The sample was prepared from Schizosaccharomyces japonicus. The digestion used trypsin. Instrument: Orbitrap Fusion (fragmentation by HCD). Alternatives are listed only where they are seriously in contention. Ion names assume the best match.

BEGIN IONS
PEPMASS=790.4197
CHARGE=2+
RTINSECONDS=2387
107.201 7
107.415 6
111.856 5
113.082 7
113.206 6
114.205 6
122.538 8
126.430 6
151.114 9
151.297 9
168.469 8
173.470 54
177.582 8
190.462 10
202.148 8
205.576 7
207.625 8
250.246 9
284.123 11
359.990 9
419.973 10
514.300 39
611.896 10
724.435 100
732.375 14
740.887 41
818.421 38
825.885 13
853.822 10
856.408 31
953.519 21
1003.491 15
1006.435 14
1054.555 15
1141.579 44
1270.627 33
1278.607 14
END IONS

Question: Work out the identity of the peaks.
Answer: 514.300 [y4+], 724.435 [y6+ +PL], 953.519 [y8+ +ND], 1054.555 [y9+ +T], 1141.579 [y10+ +S], 1270.627 [y11+ +E], 740.887 [y13++ +PI], 856.408 [b8+], 732.375 [y13-NH3++]

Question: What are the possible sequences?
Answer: VPIESTNDPLPLER (0.99)

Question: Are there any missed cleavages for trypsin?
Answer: No missed cleavages.

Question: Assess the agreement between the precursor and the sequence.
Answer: Calculated m/z 790.4199 implies an error of -0.3 ppm.

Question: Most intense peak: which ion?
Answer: At m/z 724.435 the ion is y6+, which denotes the last 6 residues (PLPLER), charge 1+.

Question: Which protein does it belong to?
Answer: DUF3210 family protein (aim21, B6K644), residues 264 to 277.